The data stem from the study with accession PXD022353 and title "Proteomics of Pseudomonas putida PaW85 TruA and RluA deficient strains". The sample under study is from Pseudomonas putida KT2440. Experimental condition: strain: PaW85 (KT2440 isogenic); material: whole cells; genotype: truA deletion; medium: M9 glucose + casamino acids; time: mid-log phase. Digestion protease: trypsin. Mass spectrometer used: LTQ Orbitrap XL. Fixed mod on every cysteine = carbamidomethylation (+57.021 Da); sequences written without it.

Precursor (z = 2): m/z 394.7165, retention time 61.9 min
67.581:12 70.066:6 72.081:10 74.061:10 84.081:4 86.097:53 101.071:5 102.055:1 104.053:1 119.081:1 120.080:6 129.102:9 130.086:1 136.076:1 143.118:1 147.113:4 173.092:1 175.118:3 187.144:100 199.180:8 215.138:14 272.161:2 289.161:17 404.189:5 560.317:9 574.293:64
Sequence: TLGLDGGR
Estimated confidence: confident
Modifications: none
Monoisotopic mass: 787.4188 Da
Bonds covered: 5 of 7
Stretches of unproven order: T1-L2
Fragment ions:
175.12	y(1) +R
289.16	y(3) +GG
404.19	y(4) +D
574.29	y(6) +GL
215.14	b(2) +TL
272.16	b(3) +G
74.06	a(1)
187.14	a(2)
86.10	imm L/I